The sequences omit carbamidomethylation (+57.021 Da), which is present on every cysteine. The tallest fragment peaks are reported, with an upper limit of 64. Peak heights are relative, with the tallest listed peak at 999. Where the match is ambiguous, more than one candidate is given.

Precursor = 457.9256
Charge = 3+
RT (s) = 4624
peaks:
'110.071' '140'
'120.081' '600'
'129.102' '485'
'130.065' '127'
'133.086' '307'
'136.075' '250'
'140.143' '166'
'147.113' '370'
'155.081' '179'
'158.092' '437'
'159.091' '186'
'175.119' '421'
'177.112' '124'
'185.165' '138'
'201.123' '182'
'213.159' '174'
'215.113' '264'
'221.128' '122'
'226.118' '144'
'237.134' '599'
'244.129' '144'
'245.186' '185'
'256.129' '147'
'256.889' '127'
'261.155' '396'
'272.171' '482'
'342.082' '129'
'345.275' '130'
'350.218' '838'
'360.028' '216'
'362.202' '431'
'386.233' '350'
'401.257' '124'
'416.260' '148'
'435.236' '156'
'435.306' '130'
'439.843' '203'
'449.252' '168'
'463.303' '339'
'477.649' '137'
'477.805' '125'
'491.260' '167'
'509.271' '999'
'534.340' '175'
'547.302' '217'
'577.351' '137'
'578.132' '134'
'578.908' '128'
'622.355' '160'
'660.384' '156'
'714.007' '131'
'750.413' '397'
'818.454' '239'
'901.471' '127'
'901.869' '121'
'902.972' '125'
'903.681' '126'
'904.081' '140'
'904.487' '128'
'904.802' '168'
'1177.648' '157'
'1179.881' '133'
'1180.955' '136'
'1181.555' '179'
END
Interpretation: VHLIATDIFTNK - confident
Elemental formula: C63H102N16O18
Precursor mass error: -0.6 ppm
Backbone bonds with an ion: 9 of 11
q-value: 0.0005
Organism: Phaffia rhodozyma
Peak assignments: immonium H = 110.071, immonium F = 120.081, y1-H2O = 129.102, y1 = 147.113, b2 = 237.134, y2-NH3 = 244.129, y2 = 261.155, b3 = 350.218, y3 = 362.202, a4 = 435.306, b4 = 463.303, y4-H2O = 491.260, y4 = 509.271, b5 = 534.340, b10-H2O++ = 547.302, y5 = 622.355, b7 = 750.413

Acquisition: Origin (species): Phaffia rhodozyma. Proteins were cut into peptides with trypsin. Spectra were recorded on Q Exactive HF-X using HCD fragmentation.